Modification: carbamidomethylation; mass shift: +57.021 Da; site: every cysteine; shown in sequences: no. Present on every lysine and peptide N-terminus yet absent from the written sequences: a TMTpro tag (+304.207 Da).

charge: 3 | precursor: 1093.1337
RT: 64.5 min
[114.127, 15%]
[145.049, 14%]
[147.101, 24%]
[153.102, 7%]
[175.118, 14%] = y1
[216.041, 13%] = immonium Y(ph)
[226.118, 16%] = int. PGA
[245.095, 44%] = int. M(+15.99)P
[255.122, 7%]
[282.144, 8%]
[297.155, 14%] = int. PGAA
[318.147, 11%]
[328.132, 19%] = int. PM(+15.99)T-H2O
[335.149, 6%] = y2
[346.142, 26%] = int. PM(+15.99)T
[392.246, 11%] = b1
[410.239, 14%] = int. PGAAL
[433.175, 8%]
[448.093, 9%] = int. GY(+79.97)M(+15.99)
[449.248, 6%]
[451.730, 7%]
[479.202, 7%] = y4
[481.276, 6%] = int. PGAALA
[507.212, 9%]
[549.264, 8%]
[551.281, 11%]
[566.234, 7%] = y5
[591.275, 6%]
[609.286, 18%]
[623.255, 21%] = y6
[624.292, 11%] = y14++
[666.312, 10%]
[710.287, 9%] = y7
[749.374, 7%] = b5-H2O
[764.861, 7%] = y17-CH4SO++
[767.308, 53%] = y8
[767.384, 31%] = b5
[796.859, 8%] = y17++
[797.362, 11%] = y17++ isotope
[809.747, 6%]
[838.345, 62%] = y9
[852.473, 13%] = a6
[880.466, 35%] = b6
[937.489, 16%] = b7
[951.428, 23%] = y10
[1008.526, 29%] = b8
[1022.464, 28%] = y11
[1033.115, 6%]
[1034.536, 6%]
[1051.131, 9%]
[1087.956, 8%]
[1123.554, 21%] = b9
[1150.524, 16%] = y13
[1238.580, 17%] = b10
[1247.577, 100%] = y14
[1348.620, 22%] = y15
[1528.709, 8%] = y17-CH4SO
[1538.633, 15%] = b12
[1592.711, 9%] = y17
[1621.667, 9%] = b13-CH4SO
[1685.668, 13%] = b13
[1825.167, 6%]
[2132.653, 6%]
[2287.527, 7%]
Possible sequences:
- SSSSNLGADDGY(+79.97)M(+15.99)PM(+15.99)TPGAALAGSGSGSCR [99%]
Mods: phosphorylation on Y12, oxidation on M13 and oxidation on M15 | Chemical formula: C121[13C]7H207N36[15N]2O54PS3 | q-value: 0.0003 | Neutral mass: 3276.379 Da | Residues whose order the peaks leave open: S2-N5, G11-Y12, P14-M15, G18-A19, G27-S28

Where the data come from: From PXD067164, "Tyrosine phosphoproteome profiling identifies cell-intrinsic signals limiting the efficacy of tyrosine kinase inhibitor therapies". Organism: Homo sapiens. Sample details: material: cultured cancer cells; medium: RPMI-1640 with 10% FBS; extract: phosphotyrosine peptide immunoprecipitation then Fe-NTA enrichment. The peptides result from digestion with trypsin. The spectra come from Orbitrap Exploris 480, and fragmentation was by HCD.